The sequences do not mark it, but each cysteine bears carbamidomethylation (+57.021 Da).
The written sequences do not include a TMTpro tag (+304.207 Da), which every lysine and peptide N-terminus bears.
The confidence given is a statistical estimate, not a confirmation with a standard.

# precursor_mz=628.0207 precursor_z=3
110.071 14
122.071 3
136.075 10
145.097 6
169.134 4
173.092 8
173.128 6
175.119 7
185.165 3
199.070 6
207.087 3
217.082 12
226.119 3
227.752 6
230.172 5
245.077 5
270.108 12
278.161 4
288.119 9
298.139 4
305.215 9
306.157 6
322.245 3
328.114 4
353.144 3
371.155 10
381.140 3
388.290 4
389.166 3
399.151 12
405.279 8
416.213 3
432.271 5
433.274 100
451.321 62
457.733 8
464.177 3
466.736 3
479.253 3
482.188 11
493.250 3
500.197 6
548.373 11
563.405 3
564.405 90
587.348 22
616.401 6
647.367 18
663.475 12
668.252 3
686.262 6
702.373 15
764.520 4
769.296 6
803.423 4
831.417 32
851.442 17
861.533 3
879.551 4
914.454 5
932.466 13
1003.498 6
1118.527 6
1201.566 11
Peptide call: QPGN[Deamidated]ETADTVLK
Estimated confidence: high, 99%
Modified residues: deamidation on N4
Formula: C69[13C]14H138N16[15N]4O28
Calculated monoisotopic mass: 1881.0341 Da
Share of listed intensity explained: 69%
Bonds covered: 10 of 11
Protein match: Prefoldin subunit 3 (VBP1, P61758)
Protein positions: 40-51
Organism: Homo sapiens
Neutral mass: 1881.040 Da
Order taken from the database: P2-G3
Assigned peaks:
110.071 14 (?)
122.071 3 (?)
136.075 10 (?)
145.097 6 (internal TA-CO)
169.134 4 (?)
173.092 8 (internal TA)
173.128 6 (?)
175.119 7 (?)
185.165 3 (?)
199.070 6 (internal DT-H2O)
207.087 3 (?)
217.082 12 (internal DT)
226.119 3 (?)
227.752 6 (?)
230.172 5 (?)
245.077 5 (internal N[Deamidated]E)
270.108 12 (internal PGN[Deamidated])
278.161 4 (?)
288.119 9 (internal TAD)
298.139 4 (?)
305.215 9 (tag ion)
306.157 6 (?)
322.245 3 (?)
328.114 4 (?)
353.144 3 (?)
371.155 10 (?)
381.140 3 (?)
388.290 4 (?)
389.166 3 (internal TADT)
399.151 12 (internal PGN[Deamidated]E)
405.279 8 (a1)
416.213 3 (?)
432.271 5 (?)
433.274 100 (b1)
451.321 62 (y1)
457.733 8 (?)
464.177 3 (?)
466.736 3 (?)
479.253 3 (?)
482.188 11 (?)
493.250 3 (?)
500.197 6 (internal PGN[Deamidated]ET)
548.373 11 (?)
563.405 3 (?)
564.405 90 (y2)
587.348 22 (b3)
616.401 6 (?)
647.367 18 (?)
663.475 12 (y3)
668.252 3 (?)
686.262 6 (?)
702.373 15 (b4)
764.520 4 (y4)
769.296 6 (?)
803.423 4 (a5)
831.417 32 (b5)
851.442 17 (?)
861.533 3 (y5-H2O)
879.551 4 (y5)
914.454 5 (b6-H2O)
932.466 13 (b6)
1003.498 6 (b7)
1118.527 6 (b8)
1201.566 11 (b9-H2O)

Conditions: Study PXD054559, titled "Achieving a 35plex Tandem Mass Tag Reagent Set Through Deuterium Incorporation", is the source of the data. Sample organism: Homo sapiens. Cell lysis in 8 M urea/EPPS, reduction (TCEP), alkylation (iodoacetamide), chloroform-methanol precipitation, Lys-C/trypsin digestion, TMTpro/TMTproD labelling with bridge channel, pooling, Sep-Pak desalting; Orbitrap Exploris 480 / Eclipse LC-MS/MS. Digestion: trypsin. These are HCD spectra.